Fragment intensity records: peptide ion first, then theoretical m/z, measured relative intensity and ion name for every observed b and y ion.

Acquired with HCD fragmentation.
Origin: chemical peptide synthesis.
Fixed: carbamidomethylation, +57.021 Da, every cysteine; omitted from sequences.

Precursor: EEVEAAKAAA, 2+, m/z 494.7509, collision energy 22
161.092: 15 "y_2";
232.129: 5 "y_3";
259.092: 55 "b_2";
316.174: 6 "y_7^2+";
358.161: 16 "b_3";
360.224: 30 "y_4";
365.708: 43 "y_8^2+";
414.709: 5 "b_8^2+";
430.230: 1 "y_9^2+";
431.261: 52 "y_5";
450.227: 10 "b_9^2+";
487.203: 7 "b_4";
502.298: 82 "y_6";
558.241: 5 "b_5";
629.278: 6 "b_6";
631.341: 100 "y_7";
730.409: 59 "y_8";
757.373: 2 "b_7";
828.410: 8 "b_8";
859.452: 1 "y_9";
899.447: 5 "b_9"

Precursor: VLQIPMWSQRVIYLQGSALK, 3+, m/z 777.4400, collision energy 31
147.113: 23 "y_1";
213.160: 28 "b_2";
260.197: 12 "y_2";
341.218: 77 "b_3";
454.302: 11 "b_4";
475.287: 10 "y_5";
824.962: 9 "y_14^2+";
890.482: 6 "y_15^2+";
939.009: 100 "y_16^2+";
995.551: 21 "y_17^2+";
1059.580: 16 "y_18^2+"

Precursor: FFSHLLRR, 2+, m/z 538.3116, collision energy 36
175.119: 100 "y_1";
295.144: 15 "b_2";
347.727: 17 "y_5^2+";
391.243: 36 "y_6^2+";
444.304: 5 "y_3";
464.777: 32 "y_7^2+";
519.235: 10 "b_4";
557.388: 14 "y_4";
632.319: 4 "b_5";
745.403: 5 "b_6";
781.479: 6 "y_6";
901.504: 12 "b_7"

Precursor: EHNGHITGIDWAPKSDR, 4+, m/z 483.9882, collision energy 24
169.096: 1 "y_4^3+";
175.119: 9 "y_1";
267.109: 13 "b_2";
288.120: 11 "b_5^2+";
301.666: 51 "y_5^2+";
337.185: 4 "y_6^2+";
344.662: 12 "b_6^2+";
363.189: 1 "y_9^3+";
377.178: 11 "y_3";
381.152: 1 "b_3";
395.186: 10 "b_7^2+";
415.879: 3 "y_11^3+";
423.696: 1 "b_8^2+";
430.225: 76 "y_7^2+";
453.574: 3 "y_12^3+";
480.238: 52 "b_9^2+";
487.738: 8 "y_8^2+";
499.260: 7 "y_13^3+";
505.273: 7 "y_4";
518.267: 10 "y_14^3+";
537.752: 30 "b_10^2+";
544.280: 8 "y_9^2+";
556.281: 42 "y_15^3+";
572.791: 52 "y_10^2+";
575.232: 29 "b_5";
601.968: 3 "y_16^3+";
602.326: 66 "y_5";
623.315: 100 "y_11^2+";
630.791: 4 "b_11^2+";
666.310: 6 "b_12^2+";
673.363: 8 "y_6";
679.857: 13 "y_12^2+";
688.316: 3 "b_6";
859.442: 3 "y_7";
974.469: 3 "y_8";
1074.496: 3 "b_10"

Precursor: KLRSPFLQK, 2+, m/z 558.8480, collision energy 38
147.113: 100 "y_1";
242.186: 9 "b_2";
275.171: 16 "y_2";
365.224: 40 "b_6^2+";
398.287: 21 "b_3";
421.766: 29 "b_7^2+";
485.319: 16 "b_4";
485.795: 12 "b_8^2+";
632.377: 9 "y_5";
729.441: 83 "b_6";
842.525: 66 "b_7";
970.583: 37 "b_8";
988.594: 21 "y_8"

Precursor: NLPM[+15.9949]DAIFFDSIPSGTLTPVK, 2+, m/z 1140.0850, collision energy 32
147.113: 6 "y_1";
228.134: 4 "b_2";
246.181: 3 "y_2";
325.187: 4 "b_3";
343.234: 35 "y_3";
444.282: 18 "y_4";
472.222: 1 "b_4";
557.366: 2 "y_5";
587.249: 1 "b_5";
658.286: 14 "b_6";
658.413: 2 "y_6";
715.435: 6 "y_7";
771.371: 10 "b_7";
802.467: 3 "y_8";
899.520: 100 "y_9";
918.439: 4 "b_8";
1012.604: 7 "y_10";
1026.521: 10 "y_19^2+";
1065.507: 1 "b_9";
1099.636: 20 "y_11";
1214.663: 23 "y_12";
1361.731: 27 "y_13";
1508.800: 43 "y_14";
1621.884: 11 "y_15";
1692.921: 4 "y_16";
1807.948: 3 "y_17"

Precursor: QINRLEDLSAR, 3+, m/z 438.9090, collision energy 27
167.098: 1 "y_3^2+";
175.119: 13 "y_1";
223.640: 2 "y_4^2+";
242.150: 2 "b_2";
246.156: 11 "y_2";
333.188: 68 "y_3";
446.272: 47 "y_4";
480.267: 13 "y_8^2+";
537.289: 100 "y_9^2+";
561.299: 72 "y_5";
593.831: 27 "y_10^2+";
690.342: 25 "y_6";
803.426: 5 "y_7";
869.448: 5 "b_7"

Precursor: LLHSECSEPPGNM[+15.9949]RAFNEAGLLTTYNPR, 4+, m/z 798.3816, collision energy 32
175.119: 9 "y_1";
227.175: 3 "b_2";
272.172: 12 "y_2";
364.234: 16 "b_3";
386.215: 9 "y_3";
451.266: 5 "b_4";
478.711: 3 "b_8^2+";
549.278: 34 "y_4";
580.309: 7 "b_5";
650.326: 47 "y_5";
713.353: 3 "y_19^3+";
740.340: 12 "b_6";
745.704: 13 "y_20^3+";
751.373: 100 "y_6";
827.372: 9 "b_7";
864.457: 37 "y_7";
921.917: 4 "b_16^2+";
956.414: 39 "b_8";
977.541: 4 "y_8";
978.938: 6 "b_17^2+";
1034.563: 14 "y_9";
1043.459: 9 "b_18^2+";
1069.526: 5 "y_19^2+";
1078.978: 5 "b_19^2+";
1107.489: 31 "b_20^2+";
1118.052: 5 "y_20^2+";
1164.031: 8 "b_21^2+"

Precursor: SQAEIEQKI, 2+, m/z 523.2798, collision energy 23
132.102: 4 "y_1";
216.098: 72 "b_2";
260.197: 12 "y_2";
287.135: 17 "b_3";
388.255: 7 "y_3";
415.735: 1 "y_7^2+";
416.178: 12 "b_4";
457.733: 8 "b_8^2+";
479.764: 5 "y_8^2+";
517.298: 15 "y_4";
529.262: 9 "b_5";
630.382: 17 "y_5";
658.304: 5 "b_6";
759.425: 22 "y_6";
786.363: 8 "b_7";
830.462: 100 "y_7";
914.458: 5 "b_8"

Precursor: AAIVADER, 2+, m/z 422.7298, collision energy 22
143.081: 13 "b_2";
175.119: 2 "y_1";
256.166: 38 "b_3";
295.151: 3 "y_5^2+";
304.162: 7 "y_2";
351.693: 34 "y_6^2+";
355.234: 9 "b_4";
387.211: 2 "y_7^2+";
419.188: 12 "y_3";
426.271: 2 "b_5";
490.226: 87 "y_4";
589.294: 100 "y_5";
702.378: 27 "y_6";
773.415: 3 "y_7"

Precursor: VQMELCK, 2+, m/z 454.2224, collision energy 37
147.113: 17 "y_1";
228.134: 21 "b_2";
307.143: 100 "y_2";
420.228: 36 "y_3";
549.270: 17 "y_4";
680.311: 27 "y_5";
808.369: 4 "y_6"

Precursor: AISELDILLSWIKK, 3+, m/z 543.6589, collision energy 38
147.113: 83 "y_1";
185.128: 78 "b_2";
275.208: 78 "y_2";
388.292: 46 "y_3";
574.371: 41 "y_4";
614.887: 31 "y_10^2+";
661.403: 82 "y_5";
722.924: 33 "y_12^2+";
774.487: 100 "y_6";
887.571: 85 "y_7";
1000.655: 63 "y_8";
1115.682: 87 "y_9";
1228.766: 46 "y_10"